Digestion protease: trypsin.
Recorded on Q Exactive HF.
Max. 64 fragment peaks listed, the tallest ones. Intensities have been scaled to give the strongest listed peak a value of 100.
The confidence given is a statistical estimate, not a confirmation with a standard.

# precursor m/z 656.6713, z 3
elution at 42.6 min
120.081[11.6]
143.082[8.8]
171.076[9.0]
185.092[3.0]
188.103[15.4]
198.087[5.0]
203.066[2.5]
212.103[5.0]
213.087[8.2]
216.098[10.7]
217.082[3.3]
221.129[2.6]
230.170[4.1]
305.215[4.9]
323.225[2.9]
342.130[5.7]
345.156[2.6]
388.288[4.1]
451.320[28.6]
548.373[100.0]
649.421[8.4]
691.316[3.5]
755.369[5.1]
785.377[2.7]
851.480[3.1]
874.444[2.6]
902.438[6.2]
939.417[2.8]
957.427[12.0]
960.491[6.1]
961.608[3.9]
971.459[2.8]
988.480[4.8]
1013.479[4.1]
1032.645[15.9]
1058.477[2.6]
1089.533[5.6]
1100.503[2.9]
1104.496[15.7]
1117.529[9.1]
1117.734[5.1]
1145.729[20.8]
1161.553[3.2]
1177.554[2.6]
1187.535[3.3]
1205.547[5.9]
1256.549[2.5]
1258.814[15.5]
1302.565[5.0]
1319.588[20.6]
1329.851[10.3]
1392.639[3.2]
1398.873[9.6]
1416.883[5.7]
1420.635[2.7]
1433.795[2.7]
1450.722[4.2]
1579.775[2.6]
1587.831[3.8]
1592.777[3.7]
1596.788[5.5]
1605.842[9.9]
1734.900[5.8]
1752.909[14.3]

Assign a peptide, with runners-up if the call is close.
NTFGDRPSLESDTPK(+304.21)
P(correct): 0.99

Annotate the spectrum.
548.373 is y2+, 451.320 is y1+, 1319.588 is b12+, 188.103 is a2+, 1752.909 is y13+, 120.081 is imm(F), 216.098 is b2+, 1605.842 is y12+, 1117.529 is b10+, 649.421 is y3+, 960.491 is a9+, 1734.900 is y13-H2O+, 1089.533 is a10+, 198.087 is b2-H2O+, 1302.565 is b12-NH3+, 305.215 is tag ion, 988.480 is b9+, 1587.831 is y12-H2O+, 691.316 is b6+, 1187.535 is b11-NH3+, 217.082 is int(ES), 1392.639 is a13+, 851.480 is y5+, 185.092 is int(PS), 1100.503 is b10-NH3+, 971.459 is b9-NH3+, 1433.795 is y10+, 1420.635 is b13+, 345.156 is b3-H2O+, 203.066 is int(SD)

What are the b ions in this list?
b2, b6, b9, b10, b12 and b13.

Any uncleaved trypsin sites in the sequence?
No missed cleavages.

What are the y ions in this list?
y1, y2, y3, y5, y10, y12 and y13.